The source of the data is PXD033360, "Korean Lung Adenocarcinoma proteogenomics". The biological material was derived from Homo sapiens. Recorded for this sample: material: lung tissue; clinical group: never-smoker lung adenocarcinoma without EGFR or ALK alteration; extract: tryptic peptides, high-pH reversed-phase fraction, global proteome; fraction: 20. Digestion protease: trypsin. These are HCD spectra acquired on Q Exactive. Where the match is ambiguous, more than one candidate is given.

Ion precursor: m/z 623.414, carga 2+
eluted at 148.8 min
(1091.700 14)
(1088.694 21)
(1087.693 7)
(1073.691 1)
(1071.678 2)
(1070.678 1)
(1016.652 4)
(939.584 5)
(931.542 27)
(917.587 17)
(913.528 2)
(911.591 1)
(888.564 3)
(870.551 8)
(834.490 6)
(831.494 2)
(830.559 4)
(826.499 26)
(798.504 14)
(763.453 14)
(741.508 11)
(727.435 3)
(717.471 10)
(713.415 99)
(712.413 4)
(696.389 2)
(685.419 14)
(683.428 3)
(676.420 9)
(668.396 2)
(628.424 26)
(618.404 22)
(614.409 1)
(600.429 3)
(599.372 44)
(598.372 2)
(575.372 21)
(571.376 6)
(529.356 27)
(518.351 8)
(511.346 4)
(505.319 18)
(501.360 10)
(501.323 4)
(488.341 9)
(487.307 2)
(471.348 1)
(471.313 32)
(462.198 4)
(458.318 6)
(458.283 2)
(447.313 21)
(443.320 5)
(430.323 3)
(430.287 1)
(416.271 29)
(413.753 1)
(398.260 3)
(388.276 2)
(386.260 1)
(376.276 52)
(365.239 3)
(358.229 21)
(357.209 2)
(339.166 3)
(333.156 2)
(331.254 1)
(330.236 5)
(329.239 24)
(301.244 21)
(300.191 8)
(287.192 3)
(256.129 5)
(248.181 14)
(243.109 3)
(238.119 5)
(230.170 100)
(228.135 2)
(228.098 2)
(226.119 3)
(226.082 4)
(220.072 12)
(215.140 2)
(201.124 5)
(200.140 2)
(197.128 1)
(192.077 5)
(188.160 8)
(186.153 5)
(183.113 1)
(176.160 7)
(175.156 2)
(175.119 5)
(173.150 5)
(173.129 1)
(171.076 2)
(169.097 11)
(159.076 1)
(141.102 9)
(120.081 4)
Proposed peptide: (+229.16)-VSLVLEK(+229.16)
Estimated confidence: 0.99
Could also be: nothing close
Modifications: a TMT 6/10/11-plex tag on the N-terminus and a TMT 6/10/11-plex tag on K7 | Formula: C52[13C]8H106N10[15N]2O15 | Calculated monoisotopic mass: 1244.8110 Da | Bond coverage: 6 of 6 | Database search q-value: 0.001 | From protein: Cingulin (CGN, Q9P2M7) | Organism: Homo sapiens | Stretches of unproven order: none
What each peak is:
| m/z | ion |
|---|---|
| 376.28 | y1 |
| 505.32 | y2 |
| 618.40 | y3 |
| 717.47 | y4 |
| 830.56 | y5 |
| 917.59 | y6 |
| 329.24 | b1 |
| 416.27 | b2 |
| 529.36 | b3 |
| 628.42 | b4 |
| 741.51 | b5 |
| 870.55 | b6 |
| 487.31 | y2-H2O |
| 398.26 | b2-H2O |
| 511.35 | b3-H2O |
| 301.24 | a1 |
| 388.28 | a2 |
| 501.36 | a3 |
| 600.43 | a4 |
| 614.41 | precursor-H2O++ |
| 300.19 | int SLV |
| 230.17 | tag ion |
Likely co-fragmented peptide: (+229.16)-GALQNIIPASTGAAK(+229.16) (3+), giving b2 358.23, y2 447.31, b3 471.31, y3 518.35, y4 575.37, b4 599.37, y5 676.42, b5 713.42, y6 763.45, b6 826.50, y7 834.49, y8 931.54, b7 939.58